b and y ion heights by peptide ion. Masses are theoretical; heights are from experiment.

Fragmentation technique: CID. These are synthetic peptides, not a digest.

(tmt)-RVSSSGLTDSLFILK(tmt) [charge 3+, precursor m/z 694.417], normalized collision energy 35
375.260|3.00 <y4²⁺>
376.276|36.01 <y1>
458.774|4.00 <b7²⁺>
489.360|77.00 <y2>
509.298|5.00 <b8²⁺>
566.812|71.00 <b9²⁺>
602.444|54.00 <y3>
610.328|34.01 <b10²⁺>
659.404|5.00 <b4>
666.870|56.98 <b11²⁺>
740.404|77.98 <b12²⁺>
749.512|56.98 <y4>
796.946|100.00 <b13²⁺>
803.457|1.00 <b6>
853.488|47.00 <b14²⁺>
862.596|6.00 <y5>
916.541|3.00 <b7>
949.628|21.00 <y6>
1017.589|1.00 <b8>
1064.655|2.00 <y7>
1132.616|3.00 <b9>
1219.648|3.00 <b10>
1332.732|6.00 <b11>
1479.800|2.00 <b12>

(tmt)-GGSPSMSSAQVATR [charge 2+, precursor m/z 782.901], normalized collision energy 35
276.167|2.00 <y2>
287.192|10.00 <b1>
344.213|14.00 <b2>
347.204|5.00 <y3>
431.245|43.99 <b3>
446.272|6.00 <y4>
528.298|2.00 <b4>
567.782|2.00 <y11²⁺>
574.331|6.00 <y5>
611.298|3.00 <y12²⁺>
615.330|29.00 <b5>
645.368|12.00 <y6>
732.400|16.00 <y7>
746.370|33.01 <b6>
819.432|25.00 <y8>
833.402|23.00 <b7>
920.435|18.99 <b8>
950.472|15.00 <y9>
991.472|22.00 <b9>
1037.504|12.00 <y10>
1119.530|37.99 <b10>
1134.557|100.00 <y11>
1218.599|23.00 <b11>
1221.589|14.00 <y12>
1278.611|12.00 <y13>
1289.636|15.00 <b12>
1390.683|18.99 <b13>

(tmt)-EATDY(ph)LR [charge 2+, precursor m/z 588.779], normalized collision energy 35
175.119|6.00 <y1>
288.203|2.00 <y2>
359.213|23.00 <b1>
430.250|12.00 <b2>
531.233|100.00 <y3>
646.260|100.00 <y4>
747.307|13.00 <y5>
818.344|23.00 <y6>
889.354|20.00 <b5>
1002.438|26.00 <b6>

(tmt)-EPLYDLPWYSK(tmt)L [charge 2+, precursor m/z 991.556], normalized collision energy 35
359.213|26.00 <b1>
456.266|3.00 <b2>
489.360|9.00 <y2>
511.797|1.00 <y6²⁺>
568.339|1.00 <y7²⁺>
569.350|9.00 <b3>
576.392|12.00 <y3>
732.413|13.00 <b4>
739.455|14.00 <y4>
812.453|8.00 <y11²⁺>
847.440|100.00 <b5>
925.534|23.00 <y5>
960.524|60.01 <b6>
1022.587|64.99 <y6>
1057.577|2.00 <b7>
1135.671|74.02 <y7>
1243.656|5.00 <b8>
1250.698|15.00 <y8>
1406.719|5.00 <b9>
1413.762|11.00 <y9>
1493.751|4.00 <b10>
1526.846|2.00 <y10>
1623.898|49.00 <y11>